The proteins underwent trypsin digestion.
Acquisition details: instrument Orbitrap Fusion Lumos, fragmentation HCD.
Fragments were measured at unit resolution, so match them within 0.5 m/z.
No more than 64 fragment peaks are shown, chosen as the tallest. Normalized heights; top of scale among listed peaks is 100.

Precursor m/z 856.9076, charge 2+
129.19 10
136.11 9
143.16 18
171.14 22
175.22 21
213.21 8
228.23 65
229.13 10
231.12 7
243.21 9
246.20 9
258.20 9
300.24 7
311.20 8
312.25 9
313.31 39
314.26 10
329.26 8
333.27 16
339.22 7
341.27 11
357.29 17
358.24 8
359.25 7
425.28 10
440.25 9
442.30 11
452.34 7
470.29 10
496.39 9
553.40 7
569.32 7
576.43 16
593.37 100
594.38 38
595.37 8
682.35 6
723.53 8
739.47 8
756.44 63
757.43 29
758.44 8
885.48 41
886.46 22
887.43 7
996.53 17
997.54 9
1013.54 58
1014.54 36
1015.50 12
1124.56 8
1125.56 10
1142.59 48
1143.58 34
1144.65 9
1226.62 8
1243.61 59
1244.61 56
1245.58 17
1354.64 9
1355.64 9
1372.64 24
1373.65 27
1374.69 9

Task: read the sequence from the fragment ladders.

The neutral mass is 1711.801 Da for the 2+ precursor at m/z 856.9076.

y ions in order from the C-terminus, measured from water plus a proton (19.018):
y1 175.22: +156.20 = R
y2 246.20: +70.98 = A
y3 333.27: +87.07 = S
y4 496.39: +163.12 = Y
y5 593.37: +96.98 = P
y6 756.44: +163.07 = Y
y7 885.48: +129.04 = E
y8 1013.54: +128.06 = K/Q
y9 1142.59: +129.05 = E
y10 1243.61: +101.02 = T
y11 1372.64: +129.03 = E
Mass difference, last y ion to MH+: 340.17 = unidentified residues

b fragments, read from the N-terminus, starting with one proton (1.007):
b2 171.14: +170.13 = perhaps A + V, or G + L/I (order unknown)
b3 228.23: +57.09 = G
b4 341.27: +113.04 = L/I
b5 470.29: +129.02 = E

What the steps support is <170.13>GLETE(K/Q)EYPYSAR; they leave the rest open. I and L are not distinguished.

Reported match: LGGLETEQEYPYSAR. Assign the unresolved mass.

170.13: LG, 170.106 by calculation
Peptide mass: 1711.805 Da (calculated).

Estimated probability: 99%
Peak labels: [(175.22, "y1 +R"), (246.20, "y2 +A"), (333.27, "y3 +S"), (496.39, "y4 +Y"), (593.37, "y5 +P"), (756.44, "y6 +Y"), (885.48, "y7 +E"), (1013.54, "y8 +Q"), (1142.59, "y9 +E"), (1243.61, "y10 +T"), (1372.64, "y11 +E"), (171.14, "b2 +LG"), (228.23, "b3 +G"), (341.27, "b4 +L"), (470.29, "b5 +E"), (576.43, "y5-NH3"), (739.47, "y6-NH3"), (996.53, "y8-NH3"), (1124.56, "y9-H2O"), (1125.56, "y9-NH3"), (1226.62, "y10-NH3"), (1354.64, "y11-H2O"), (1355.64, "y11-NH3"), (452.34, "b5-H2O"), (553.40, "b6-H2O"), (682.35, "b7-H2O"), (143.16, "a2"), (313.31, "a4"), (442.30, "a5"), (136.11, "imm(Y)"), (594.38, "y5 isotope"), (757.43, "y6 isotope"), (886.46, "y7 isotope"), (997.54, "y8-NH3 isotope"), (1014.54, "y8 isotope"), (1143.58, "y9 isotope"), (1244.61, "y10 isotope")]